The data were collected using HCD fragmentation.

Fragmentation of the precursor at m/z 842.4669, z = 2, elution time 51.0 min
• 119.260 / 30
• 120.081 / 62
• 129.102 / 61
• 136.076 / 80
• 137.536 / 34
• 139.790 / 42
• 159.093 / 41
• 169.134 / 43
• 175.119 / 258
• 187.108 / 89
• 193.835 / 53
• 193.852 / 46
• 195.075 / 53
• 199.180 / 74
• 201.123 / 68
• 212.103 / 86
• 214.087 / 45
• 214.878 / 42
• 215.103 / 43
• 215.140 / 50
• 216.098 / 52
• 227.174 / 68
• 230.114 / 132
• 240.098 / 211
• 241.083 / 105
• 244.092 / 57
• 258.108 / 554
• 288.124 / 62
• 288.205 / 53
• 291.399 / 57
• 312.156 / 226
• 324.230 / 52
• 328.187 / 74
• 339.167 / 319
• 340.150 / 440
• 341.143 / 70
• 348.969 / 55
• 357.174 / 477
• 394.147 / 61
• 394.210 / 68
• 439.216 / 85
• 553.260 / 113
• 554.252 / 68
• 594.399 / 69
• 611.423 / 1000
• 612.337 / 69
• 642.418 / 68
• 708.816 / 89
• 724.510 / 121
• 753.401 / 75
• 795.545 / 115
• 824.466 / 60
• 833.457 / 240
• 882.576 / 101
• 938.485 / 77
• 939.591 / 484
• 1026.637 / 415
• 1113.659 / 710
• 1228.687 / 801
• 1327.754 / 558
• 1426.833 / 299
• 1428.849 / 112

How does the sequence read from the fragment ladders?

Neutral precursor mass: 1682.919 Da, from m/z 842.4669 at charge 2+.

y ions: C-terminus first, starting mass water plus a proton (19.018):
y1 175.119: +156.101 = R
y2 288.205: +113.086 = L/I
y(n) 611.423: +323.218 = residues left unassigned
y(n) 724.510: +113.087 = L/I
y(n) 795.545: +71.035 = A
y(n) 882.576: +87.031 = S
y(n) 939.591: +57.015 = G
y(n) 1026.637: +87.046 = S
y(n) 1113.659: +87.022 = S
y(n) 1228.687: +115.028 = D
y(n) 1327.754: +99.067 = V
y(n) 1426.833: +99.079 = V
End of the y ladder to MH+: 257.09 = maybe C(+57.02) + P, or E + Q; order not shown

b ladder, read from the N-terminal end, beginning with a proton (1.007):
b2 258.108: +257.101 = maybe A + W, or C(+57.02) + P, or E + Q; order not shown
b3 357.174: +99.066 = V

Together the steps give [257.101 Da]VVDSSGSAL[323.218 Da]LR, with each open stretch written as its mass. Any L could be I.

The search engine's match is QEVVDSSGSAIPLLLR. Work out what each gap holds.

Gap 257.101 -> QE (257.101)
Gap 323.218 -> PLL (323.221)
Peptide mass: 1682.920 Da (calculated).

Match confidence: very high
Assignments: y1 175.119, int. VD-CO 187.108, int. LL-CO 199.180, int. VD 215.103, int. GSA 216.098, int. LL 227.174, a2 230.114, b2-H2O 240.098, b2-NH3 241.083, b2 258.108, y2 288.205, int. IPL 324.230, int. EVV 328.187, b3-H2O 339.167, b3-NH3 340.150, b3 357.174, b4-NH3 439.216, b5-H2O 553.260, b5-NH3 554.252, y5-NH3 594.399, y5 611.423, y6 724.510, y7 795.545, precursor-H2O^2+ 833.457, y8 882.576, y9 939.591, y10 1026.637, y11 1113.659, y12 1228.687, y13 1327.754, y14 1426.833